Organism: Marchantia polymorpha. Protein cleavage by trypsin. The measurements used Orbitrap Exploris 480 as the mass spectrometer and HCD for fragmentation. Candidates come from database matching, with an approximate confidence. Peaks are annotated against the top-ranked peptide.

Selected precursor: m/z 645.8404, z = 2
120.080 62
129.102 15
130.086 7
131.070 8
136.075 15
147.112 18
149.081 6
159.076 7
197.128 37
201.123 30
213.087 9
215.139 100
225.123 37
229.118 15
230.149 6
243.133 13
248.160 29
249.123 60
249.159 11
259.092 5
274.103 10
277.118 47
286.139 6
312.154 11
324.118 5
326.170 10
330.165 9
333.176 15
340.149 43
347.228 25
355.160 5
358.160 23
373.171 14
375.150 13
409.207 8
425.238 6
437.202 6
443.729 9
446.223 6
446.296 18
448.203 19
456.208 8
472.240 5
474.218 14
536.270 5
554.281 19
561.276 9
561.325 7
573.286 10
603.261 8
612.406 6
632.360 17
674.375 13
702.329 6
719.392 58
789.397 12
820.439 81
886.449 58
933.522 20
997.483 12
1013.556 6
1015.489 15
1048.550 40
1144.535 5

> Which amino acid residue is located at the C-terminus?
It is lysine (K).

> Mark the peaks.
147.112 (y1); 248.160 (y2); 347.228 (y3); 446.296 (y4); 561.325 (y5); 632.360 (y6); 719.392 (y7); 820.439 (y8); 933.522 (y9); 1048.550 (y10); 243.133 (b2); 358.160 (b3); 129.102 (y1-H2O); 130.086 (y1-NH3); 230.149 (y2-H2O); 225.123 (b2-H2O); 340.149 (b3-H2O); 554.281 (b5-H2O); 215.139 (a2); 330.165 (a3); 159.076 (internal SA); 201.123 (internal VT); 229.118 (internal LD); 274.103 (internal SAD); 286.139 (internal ADV); 373.171 (internal SADV); 375.150 (internal TSAD)

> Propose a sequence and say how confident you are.
ELDLTSADVVTK
Conf.: confident, 99%
Other contenders: none

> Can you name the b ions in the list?
b2 and b3.

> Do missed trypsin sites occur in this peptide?
None were missed.